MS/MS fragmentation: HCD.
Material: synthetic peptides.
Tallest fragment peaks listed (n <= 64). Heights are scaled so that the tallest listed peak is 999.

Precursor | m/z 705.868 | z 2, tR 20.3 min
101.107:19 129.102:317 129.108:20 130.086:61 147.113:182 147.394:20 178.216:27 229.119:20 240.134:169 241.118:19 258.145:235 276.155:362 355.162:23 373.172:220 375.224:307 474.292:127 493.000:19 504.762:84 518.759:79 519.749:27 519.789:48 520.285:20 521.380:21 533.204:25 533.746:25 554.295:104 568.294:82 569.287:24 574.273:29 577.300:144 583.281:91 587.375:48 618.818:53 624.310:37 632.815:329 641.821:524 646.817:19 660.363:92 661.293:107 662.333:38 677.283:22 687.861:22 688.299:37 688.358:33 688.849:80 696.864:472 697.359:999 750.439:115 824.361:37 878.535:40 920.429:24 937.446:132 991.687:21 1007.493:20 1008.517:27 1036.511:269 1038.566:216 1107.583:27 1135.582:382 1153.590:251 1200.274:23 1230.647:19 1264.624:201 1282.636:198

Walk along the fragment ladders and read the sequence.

The precursor ion (m/z 705.868, charge 2+) has a neutral mass of 1409.721 Da.

y series, reading in from the C-terminus, initial value water plus a proton (19.018):
y1 147.113: +128.095 = K
y2 276.155: +129.042 = E
y3 375.224: +99.069 = V
y4 474.292: +99.068 = V
y5 587.375: +113.083 = L/I
y6 750.439: +163.064 = Y
y7 878.535: +128.096 = K
y8 1038.566: +160.031 = C(+57.02)
y9 1153.590: +115.024 = D
y10 1282.636: +129.046 = E
Interval from the last y ion to the full peptide (MH+): 128.09 = K

Series: b; read from: N-terminus; start: a proton (1.007):
b2 258.145: +257.138 = perhaps E + K, or R + T (order unknown)
b3 373.172: +115.027 = D
b4 533.204: +160.032 = C(+57.02)
b5 661.293: +128.089 = K
b6 824.361: +163.068 = Y
b7 937.446: +113.085 = L/I
b8 1036.511: +99.065 = V
b9 1135.582: +99.071 = V
b10 1264.624: +129.042 = E
From the last b ion to the whole peptide (MH+ - H2O): 128.09 = K

KEDC[Carbamidomethyl]KYIVVEK is the matched peptide, and its calculated mass is 1409.722 Da. Caveat: nothing in these steps tells L from I.

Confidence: 99%
Peak labels: precursor-NH3++ at 697.359, y10++ at 641.821, precursor-H2O++ at 696.864, b9 at 1135.582, y2 at 276.155, b10++ at 632.815, y1-H2O at 129.102, y3 at 375.224, b8 at 1036.511, y9 at 1153.590, b2 at 258.145, b3 at 373.172, y8 at 1038.566, b10 at 1264.624, y10 at 1282.636, y1 at 147.113, b2-H2O at 240.134, y9++ at 577.300, b7 at 937.446, y4 at 474.292, y6 at 750.439, b5 at 661.293, b9++ at 568.294, b8++ at 518.759, y1-NH3 at 130.086, y5 at 587.375, y8++ at 519.789, y7 at 878.535, b6 at 824.361, a9 at 1107.583, a8 at 1008.517, b4 at 533.204, b3-H2O at 355.162, VE internal at 229.119, b2-NH3 at 241.118, a1 at 101.107